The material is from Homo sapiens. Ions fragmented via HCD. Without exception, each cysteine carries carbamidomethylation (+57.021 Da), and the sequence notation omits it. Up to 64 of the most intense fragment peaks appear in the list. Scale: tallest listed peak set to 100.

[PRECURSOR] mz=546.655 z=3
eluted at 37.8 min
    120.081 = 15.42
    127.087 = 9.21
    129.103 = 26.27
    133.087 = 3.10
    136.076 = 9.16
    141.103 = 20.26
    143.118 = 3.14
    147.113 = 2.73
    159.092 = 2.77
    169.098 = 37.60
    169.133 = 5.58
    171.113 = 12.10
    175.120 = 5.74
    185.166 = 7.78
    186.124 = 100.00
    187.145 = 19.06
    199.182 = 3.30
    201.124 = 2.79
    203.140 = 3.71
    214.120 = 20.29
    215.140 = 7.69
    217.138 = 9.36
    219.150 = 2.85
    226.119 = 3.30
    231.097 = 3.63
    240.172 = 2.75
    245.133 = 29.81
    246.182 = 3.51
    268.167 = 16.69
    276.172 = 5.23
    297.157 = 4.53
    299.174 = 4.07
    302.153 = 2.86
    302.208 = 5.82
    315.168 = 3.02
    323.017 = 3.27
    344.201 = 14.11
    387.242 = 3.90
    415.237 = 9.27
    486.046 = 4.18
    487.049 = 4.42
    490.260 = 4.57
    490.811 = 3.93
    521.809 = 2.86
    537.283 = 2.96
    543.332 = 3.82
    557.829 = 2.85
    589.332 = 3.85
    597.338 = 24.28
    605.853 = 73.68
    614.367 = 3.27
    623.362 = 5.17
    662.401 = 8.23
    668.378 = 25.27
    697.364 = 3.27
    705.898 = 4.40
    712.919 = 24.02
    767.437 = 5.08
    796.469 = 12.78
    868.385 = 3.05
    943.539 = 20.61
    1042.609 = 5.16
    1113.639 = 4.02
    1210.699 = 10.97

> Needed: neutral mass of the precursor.
A neutral mass of 1636.943 Da follows from (m/z − 1.00728) × 3.

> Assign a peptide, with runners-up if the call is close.
NVTLPAVFKAPIRPD, near certain

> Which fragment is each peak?
a2 186.124, y11^2 605.853, PA internal 169.098, y6 668.378, y5 597.338, y13^2 712.919, y8 943.539, b2 214.120, PA-CO internal 141.103, TL-CO internal 187.145, PAV internal 268.167, imm. F 120.081, y7 796.469, AV internal 171.113, y11 1210.699, PAVF internal 415.237, y12^2 662.401, TL internal 215.140, FK internal 276.172, y9 1042.609, b3-H2O 297.157, y5^2 299.174, y10 1113.639, PAVFK internal 543.332, y2 231.097, PAVFKA internal 614.367, AV-CO internal 143.118, b3 315.168, y9^2 521.809, VT internal 201.124

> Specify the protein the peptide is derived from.
Large ribosomal subunit protein uL4 (RPL4, P36578), residues 21 to 35.